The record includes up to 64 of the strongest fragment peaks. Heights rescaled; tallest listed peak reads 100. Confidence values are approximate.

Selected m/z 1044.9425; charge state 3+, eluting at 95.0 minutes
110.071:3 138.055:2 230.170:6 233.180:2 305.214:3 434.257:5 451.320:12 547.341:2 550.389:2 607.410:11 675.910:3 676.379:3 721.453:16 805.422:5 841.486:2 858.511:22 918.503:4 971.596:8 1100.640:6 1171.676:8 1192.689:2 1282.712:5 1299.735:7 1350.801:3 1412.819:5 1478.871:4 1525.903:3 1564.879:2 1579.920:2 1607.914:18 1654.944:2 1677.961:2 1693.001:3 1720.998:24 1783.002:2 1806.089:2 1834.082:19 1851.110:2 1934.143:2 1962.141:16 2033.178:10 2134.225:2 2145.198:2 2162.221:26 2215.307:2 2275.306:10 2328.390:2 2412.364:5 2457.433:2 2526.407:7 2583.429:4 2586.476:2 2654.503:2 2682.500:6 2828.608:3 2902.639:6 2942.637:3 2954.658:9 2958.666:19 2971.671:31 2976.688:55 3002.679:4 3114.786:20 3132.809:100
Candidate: [TMTpro]-EIEELK[TMTpro]QELIQAEIHNGVK[TMTpro], very strong, 99%
PTMs: a TMTpro tag on the N-terminus, a TMTpro tag on K6 and a TMTpro tag on K19; Chemical formula: C121[13C]21H237N29[15N]6O42; Calculated monoisotopic mass: 3131.8012 Da; Precursor error: +1.4 ppm; Explained intensity: 71%; Bonds covered: 18 of 18; Observed mass: 3131.806 Da; Order not shown by the fragments: none
Labelled peaks: 3132.809 prec | 2162.221 b13 | 1720.998 b9 | 858.511 y5 | 1834.082 b10 | 1607.914 b8 | 721.453 y4 | 1962.141 b11 | 451.320 y1 | 607.410 y3 | 2033.178 b12 | 2275.306 b14 | 1171.676 y8 | 971.596 y6 | 1299.735 y9 | 2526.407 b16 | 1100.640 y7 | 2682.500 b18 | 805.422 b4 | 2412.364 b15 | 1282.712 y9-17 | 434.257 b1 | 1412.819 y10 | 2583.429 b17 | 1478.871 b7 | 918.503 b5 | 675.910 b6^2 | 1693.001 a9 | 676.379 b3 | 305.214 whole tag | 1350.801 b6 | 1525.903 y11 | 110.071 imm. H | 2654.503 a18 | 547.341 b2 | 550.389 y2 | 2586.476 y17 | 1579.920 a8 | 2215.307 y14 | 2134.225 a13 | 841.486 y5-17 | 1806.089 a10 | 1654.944 y12 | 1783.002 y13 | 2457.433 y16 | 2145.198 b13-17 | 2328.390 y15 | 1934.143 a11

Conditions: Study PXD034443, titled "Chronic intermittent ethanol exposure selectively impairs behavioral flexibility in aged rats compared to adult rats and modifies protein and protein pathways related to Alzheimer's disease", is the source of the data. Organism of origin: Rattus norvegicus. Protease for the digest: trypsin. Instrument of acquisition: Q Exactive HF.